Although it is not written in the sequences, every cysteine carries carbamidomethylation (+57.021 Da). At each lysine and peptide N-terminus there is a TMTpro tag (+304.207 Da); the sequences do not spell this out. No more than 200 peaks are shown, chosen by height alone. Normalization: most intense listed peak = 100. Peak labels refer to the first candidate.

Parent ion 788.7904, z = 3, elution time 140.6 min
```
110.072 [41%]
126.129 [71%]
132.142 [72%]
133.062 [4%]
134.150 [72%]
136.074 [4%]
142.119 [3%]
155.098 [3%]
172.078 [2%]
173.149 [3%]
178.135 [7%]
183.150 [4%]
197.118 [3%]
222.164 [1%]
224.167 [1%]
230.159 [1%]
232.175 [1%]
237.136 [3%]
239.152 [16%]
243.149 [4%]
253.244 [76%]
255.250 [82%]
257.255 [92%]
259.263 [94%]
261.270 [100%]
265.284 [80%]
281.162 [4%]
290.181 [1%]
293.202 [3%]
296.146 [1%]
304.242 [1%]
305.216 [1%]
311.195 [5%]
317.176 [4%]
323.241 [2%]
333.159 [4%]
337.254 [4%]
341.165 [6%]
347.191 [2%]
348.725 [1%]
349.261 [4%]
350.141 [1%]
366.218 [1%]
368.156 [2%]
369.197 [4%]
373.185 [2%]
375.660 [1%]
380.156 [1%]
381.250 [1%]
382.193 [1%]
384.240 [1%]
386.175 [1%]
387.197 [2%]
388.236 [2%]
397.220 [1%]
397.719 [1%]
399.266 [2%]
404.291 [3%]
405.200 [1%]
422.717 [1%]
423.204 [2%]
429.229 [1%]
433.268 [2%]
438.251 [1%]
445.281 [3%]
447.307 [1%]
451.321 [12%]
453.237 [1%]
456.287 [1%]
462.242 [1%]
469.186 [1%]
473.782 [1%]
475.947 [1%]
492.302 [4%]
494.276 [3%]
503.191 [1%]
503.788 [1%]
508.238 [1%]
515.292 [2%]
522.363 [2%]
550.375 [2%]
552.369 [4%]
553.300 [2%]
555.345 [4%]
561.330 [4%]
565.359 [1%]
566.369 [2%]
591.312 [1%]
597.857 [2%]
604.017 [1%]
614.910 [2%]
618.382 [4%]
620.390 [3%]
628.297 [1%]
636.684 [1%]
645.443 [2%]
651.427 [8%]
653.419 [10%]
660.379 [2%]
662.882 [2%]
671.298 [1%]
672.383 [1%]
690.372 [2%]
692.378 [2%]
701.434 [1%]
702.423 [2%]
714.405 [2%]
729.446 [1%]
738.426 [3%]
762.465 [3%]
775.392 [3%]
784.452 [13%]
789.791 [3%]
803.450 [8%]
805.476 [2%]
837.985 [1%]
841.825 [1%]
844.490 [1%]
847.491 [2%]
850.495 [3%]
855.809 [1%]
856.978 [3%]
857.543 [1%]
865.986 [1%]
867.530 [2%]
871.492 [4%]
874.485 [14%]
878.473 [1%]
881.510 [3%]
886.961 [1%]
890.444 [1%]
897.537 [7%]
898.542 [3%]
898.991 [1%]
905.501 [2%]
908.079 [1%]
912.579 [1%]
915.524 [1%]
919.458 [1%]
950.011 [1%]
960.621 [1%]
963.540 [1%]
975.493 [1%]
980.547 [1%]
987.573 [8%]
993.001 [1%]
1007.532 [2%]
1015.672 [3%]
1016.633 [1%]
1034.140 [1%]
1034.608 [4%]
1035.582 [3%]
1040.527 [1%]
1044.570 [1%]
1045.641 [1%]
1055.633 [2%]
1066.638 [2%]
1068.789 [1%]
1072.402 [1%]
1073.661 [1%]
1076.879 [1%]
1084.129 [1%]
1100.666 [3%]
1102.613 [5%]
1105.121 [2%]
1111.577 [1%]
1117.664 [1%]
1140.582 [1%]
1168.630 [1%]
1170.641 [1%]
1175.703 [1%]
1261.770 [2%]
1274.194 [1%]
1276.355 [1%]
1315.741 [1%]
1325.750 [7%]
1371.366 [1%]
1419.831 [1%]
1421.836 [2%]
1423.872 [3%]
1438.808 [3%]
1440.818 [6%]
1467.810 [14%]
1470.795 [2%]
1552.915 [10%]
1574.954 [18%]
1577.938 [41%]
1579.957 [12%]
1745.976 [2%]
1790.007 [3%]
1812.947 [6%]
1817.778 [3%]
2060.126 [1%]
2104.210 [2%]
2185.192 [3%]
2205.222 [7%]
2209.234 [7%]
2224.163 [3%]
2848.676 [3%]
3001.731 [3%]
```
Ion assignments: 451.321 y1 +K, 552.369 y2 +T, 653.419 y3 +T, 784.452 y4 +M, 897.537 y5 +L, 1034.608 y6 +H, 837.985 y12^2, 433.268 b1 +Q, 561.330 b2 +Q, 690.372 b3 +E, 803.450 b4 +I, 874.485 b5 +A, 987.573 b6 +L, 1100.666 b7 +I, 1467.810 b10 +TEH, 1812.947 b13 +LMT, 110.072 imm(H), 305.216 cleaved tag, 126.129 reporter, 132.142 reporter, 134.150 reporter, 898.542 y5 13C
What it could be:
1. QQEIALITEHLMTTK | fairly confident, 90%
Modifications: only the fixed ones
Calculated monoisotopic mass: 2363.3380 Da
Matched intensity: 28%
Bonds covered: 13 of 14
Precursor neutral mass: 2363.349 Da
Residues whose order the peaks leave open: T8-E9

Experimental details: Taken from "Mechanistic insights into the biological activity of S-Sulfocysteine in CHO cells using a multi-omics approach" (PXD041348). Taxonomy: Cricetulus griseus. Conditions of this sample: run type: fraction series; strain: CHO-K1 GS; material: cells; extract: tryptic peptides, high pH reversed-phase fraction; fraction: fraction 4. Protein digestion was performed with trypsin. Instrument: timsTOF Pro.